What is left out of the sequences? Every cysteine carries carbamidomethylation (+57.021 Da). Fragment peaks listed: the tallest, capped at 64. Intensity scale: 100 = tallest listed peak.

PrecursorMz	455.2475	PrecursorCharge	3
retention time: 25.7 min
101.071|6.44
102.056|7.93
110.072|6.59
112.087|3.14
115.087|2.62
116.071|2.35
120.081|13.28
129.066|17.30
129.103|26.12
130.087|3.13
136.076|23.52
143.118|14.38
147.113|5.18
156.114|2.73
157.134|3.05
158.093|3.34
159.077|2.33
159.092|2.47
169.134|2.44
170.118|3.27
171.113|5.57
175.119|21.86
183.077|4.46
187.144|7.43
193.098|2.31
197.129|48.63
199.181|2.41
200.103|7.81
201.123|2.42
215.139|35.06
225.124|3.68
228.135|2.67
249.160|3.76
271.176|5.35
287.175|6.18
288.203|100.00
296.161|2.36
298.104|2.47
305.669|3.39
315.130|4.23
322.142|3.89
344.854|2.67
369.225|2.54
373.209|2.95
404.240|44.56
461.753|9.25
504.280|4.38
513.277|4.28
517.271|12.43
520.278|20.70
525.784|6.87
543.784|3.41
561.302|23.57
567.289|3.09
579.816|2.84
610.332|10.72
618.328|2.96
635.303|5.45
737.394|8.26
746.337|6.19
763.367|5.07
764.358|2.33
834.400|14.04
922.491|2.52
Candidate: KQANDLVSTLM(ox)K
Confidence in the match: 0.85
Other contenders: nothing close
Precursor mass error: +2.2 ppm
Explained intensity: 18%
Bond coverage: 4 of 11
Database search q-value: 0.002
Source protein: Unconventional myosin-Ie (Myo1e, E9Q634)
Position in protein: 567-578
Neutral mass: 1362.721 Da
Order taken from the database: Q2-N4, L6-M11
Annotated peaks: 101.071 [immonium Q], 120.081 [b2-H2O++], 129.103 [y1-H2O], 130.087 [y1-NH3], 147.113 [y1], 404.240 [y7++], 461.753 [y8++], 618.328 [y11++], 922.491 [y8]

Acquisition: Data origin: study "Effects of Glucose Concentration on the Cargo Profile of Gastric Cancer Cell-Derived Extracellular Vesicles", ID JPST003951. The biological source of the sample is Mus musculus. The sample: strain: GAN-KP gastric cancer cells; material: extracellular vesicles from conditioned medium. Protease used: trypsin. Which instrument? Q Exactive.